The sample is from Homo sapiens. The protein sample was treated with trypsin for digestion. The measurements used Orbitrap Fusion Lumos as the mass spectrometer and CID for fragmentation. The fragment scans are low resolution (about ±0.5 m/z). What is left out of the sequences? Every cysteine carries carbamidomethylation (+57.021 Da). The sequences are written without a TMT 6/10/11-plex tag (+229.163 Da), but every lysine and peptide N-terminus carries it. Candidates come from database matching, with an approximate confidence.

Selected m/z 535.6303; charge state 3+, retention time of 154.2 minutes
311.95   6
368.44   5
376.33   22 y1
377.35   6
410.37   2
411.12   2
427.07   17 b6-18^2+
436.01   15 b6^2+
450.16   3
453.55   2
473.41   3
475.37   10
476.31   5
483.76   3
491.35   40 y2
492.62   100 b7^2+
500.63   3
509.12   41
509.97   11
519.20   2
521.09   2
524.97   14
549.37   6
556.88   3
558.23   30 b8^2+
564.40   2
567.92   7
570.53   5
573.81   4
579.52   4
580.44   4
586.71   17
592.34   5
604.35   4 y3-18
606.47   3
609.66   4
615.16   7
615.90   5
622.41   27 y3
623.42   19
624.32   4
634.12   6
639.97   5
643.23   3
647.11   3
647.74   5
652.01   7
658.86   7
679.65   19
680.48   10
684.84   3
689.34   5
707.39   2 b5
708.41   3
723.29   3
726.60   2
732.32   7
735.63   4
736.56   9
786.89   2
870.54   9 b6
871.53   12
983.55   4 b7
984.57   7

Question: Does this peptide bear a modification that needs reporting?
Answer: None.

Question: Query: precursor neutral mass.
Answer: First m/z − 1.00728, then × 3: 1603.869 Da.

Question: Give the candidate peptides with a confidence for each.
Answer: {"FSAATYLMDK": "99%"}

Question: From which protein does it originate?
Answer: Rab3 GTPase-activating protein non-catalytic subunit (RAB3GAP2, Q9H2M9), residues 1066 to 1075.